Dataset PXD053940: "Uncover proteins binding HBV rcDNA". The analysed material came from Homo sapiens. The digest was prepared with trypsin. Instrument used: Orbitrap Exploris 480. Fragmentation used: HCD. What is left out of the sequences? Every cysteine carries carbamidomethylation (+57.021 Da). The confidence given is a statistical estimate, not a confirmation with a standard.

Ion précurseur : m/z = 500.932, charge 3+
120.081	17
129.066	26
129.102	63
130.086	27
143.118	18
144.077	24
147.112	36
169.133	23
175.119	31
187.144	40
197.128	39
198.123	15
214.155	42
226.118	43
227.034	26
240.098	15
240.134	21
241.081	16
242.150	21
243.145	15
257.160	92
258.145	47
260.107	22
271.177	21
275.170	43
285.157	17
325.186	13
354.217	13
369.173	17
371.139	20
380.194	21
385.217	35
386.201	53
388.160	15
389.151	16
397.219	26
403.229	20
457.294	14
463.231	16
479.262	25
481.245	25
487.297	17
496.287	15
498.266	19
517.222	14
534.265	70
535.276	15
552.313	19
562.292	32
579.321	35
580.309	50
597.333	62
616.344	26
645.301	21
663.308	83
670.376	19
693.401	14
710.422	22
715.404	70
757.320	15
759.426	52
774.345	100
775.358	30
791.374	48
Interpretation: unknown